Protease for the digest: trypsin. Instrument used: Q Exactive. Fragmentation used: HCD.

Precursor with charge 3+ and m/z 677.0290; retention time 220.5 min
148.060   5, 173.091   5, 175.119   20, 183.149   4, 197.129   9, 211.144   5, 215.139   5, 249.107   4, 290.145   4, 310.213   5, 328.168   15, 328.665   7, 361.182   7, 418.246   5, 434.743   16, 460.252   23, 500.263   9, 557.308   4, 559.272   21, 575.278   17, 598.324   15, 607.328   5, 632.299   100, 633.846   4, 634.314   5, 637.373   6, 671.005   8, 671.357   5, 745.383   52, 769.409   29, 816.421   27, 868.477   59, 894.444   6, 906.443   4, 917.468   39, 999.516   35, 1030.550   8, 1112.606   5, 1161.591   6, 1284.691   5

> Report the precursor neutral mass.
Computed: 2028.065 Da. Method: (m/z − 1.00728) × 3.

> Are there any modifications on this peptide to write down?
No, none.

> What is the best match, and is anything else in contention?
KESDVPIVMLTALGDVADR (99%)

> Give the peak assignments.
y1 at 175.119, y2 at 290.145, y3 at 361.182, y4 at 460.252, y5 at 575.278, y6 at 632.299, y7 at 745.383, y8 at 816.421, y9 at 917.468, y10 at 1030.550, y11 at 1161.591, b3(2+) at 173.091, b5 at 559.272, b6(2+) at 328.665, b7 at 769.409, b8 at 868.477, b8(2+) at 434.743, b9 at 999.516, b9(2+) at 500.263, b10 at 1112.606, b11(2+) at 607.328, b12 at 1284.691, b11-H2O(2+) at 598.324, b12-H2O(2+) at 633.846, internal PI-CO at 183.149, internal VP at 197.129, internal PI at 211.144, internal LT at 215.139, internal VPI at 310.213

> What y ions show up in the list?
y1, y2, y3, y4, y5, y6, y7, y8, y9, y10 and y11.

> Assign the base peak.
Peak at m/z 632.299, assigned y6: the last 6 residues (GDVADR), charge 1+.

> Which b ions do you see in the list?
b3, b5, b6, b7, b8, b9, b10, b11 and b12.